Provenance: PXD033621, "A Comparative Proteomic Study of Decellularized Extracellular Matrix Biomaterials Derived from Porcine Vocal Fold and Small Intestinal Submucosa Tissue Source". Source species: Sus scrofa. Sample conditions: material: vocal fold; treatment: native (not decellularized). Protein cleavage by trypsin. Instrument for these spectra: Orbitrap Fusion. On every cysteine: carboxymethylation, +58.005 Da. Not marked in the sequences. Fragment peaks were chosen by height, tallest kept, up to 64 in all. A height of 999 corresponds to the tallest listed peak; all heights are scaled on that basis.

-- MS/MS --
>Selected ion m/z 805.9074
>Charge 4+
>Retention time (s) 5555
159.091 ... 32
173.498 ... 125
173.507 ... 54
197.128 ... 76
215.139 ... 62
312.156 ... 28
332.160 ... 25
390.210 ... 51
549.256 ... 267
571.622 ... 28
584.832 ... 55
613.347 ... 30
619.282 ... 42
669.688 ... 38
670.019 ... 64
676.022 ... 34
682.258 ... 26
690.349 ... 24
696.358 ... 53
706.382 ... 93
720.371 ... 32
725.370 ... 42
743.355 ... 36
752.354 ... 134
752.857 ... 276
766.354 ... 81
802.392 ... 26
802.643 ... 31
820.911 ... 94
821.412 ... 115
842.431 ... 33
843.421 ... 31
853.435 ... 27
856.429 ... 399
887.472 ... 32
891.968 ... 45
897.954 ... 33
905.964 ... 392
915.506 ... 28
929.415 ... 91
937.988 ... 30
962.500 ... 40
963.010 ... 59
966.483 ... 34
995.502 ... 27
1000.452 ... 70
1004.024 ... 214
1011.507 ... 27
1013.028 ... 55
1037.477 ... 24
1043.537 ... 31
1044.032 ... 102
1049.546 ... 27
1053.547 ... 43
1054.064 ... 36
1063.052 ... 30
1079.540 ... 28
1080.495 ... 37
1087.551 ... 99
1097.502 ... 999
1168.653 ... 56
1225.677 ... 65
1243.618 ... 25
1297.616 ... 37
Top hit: MKEIAEAYLGHPVSNAVITVPAYFNDSQR
Probability: 0.99
Modified residues: none; Formula: C144H222N38O44S; Monoisotopic mass: 3219.6023 Da; Precursor mass error: -0.6 ppm; Bond coverage: 14 of 28; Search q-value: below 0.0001; Precursor neutral mass: 3219.600 Da; Order not fixed by the main ion series: M1-L9, G10-H11, P12-V13, S14-N15, N25-D26, S27-R29
Fragment annotation: int(PV) at 197.13; int(IT) at 215.14; int(PAY) at 332.16; y3 at 390.21; y9++ at 549.26; y5 at 619.28; b13++ at 720.37; y6 at 766.35; b15++ at 820.91; b15++ M+1 at 821.41; b16++ at 856.43; b17++ at 905.96; y7 at 929.42; b18++ at 962.50; b18++ M+1 at 963.01; y8 at 1000.45; b19-H2O++ at 1004.02; b19++ at 1013.03; b9 at 1049.55; y9 at 1097.50; b11 at 1243.62; y11 at 1297.62